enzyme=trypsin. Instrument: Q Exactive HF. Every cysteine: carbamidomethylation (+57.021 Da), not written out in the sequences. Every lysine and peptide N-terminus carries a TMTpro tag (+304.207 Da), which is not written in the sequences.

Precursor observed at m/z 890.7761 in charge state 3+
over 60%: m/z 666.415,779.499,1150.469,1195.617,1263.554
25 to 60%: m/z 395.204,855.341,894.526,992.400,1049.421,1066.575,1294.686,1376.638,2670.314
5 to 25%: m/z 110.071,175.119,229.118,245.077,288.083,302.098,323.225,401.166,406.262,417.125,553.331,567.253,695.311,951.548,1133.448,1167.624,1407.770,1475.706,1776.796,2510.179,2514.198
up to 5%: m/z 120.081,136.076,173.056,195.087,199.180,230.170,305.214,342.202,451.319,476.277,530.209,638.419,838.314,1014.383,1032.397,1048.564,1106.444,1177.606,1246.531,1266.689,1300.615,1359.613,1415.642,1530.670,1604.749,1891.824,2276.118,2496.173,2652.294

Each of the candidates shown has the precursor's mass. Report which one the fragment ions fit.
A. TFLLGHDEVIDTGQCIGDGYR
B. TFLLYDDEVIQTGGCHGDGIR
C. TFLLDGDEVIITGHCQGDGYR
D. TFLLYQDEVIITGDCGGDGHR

C; TFLLDGDEVIITGHCQGDGYR. Count of matched b and y ions: 10 for A, 7 for B, 25 for C and 7 for D.

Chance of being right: 0.99
Peak identities:
mz,ion
110.071,H immonium
120.081,F immonium
136.076,Y immonium
173.056,internal-DG
175.119,y1
195.087,internal-GH
229.118,internal-LD
245.077,internal-DE
288.083,internal-DGD
302.098,internal-GDE
305.214,intact tag
342.202,internal-LLD
395.204,y3
401.166,internal-LDGD
406.262,b1
417.125,internal-DGDE
553.331,b2
567.253,y5
638.419,a3
666.415,b3
695.311,y6
779.499,b4
838.314,y7-17
855.341,y7
894.526,b5
951.548,b6
992.400,y8
1032.397,y9-17
1048.564,b7-18
1049.421,y9
1066.575,b7
1133.448,y10-17
1150.469,y10
1167.624,a8
1177.606,b8-18
1195.617,b8
1246.531,y11-17
1263.554,y11
1266.689,a9
1294.686,b9
1359.613,y12-17
1376.638,y12
1407.770,b10
1475.706,y13
1604.749,y14
1776.796,y16
1891.824,y17
2276.118,b18
2670.314,p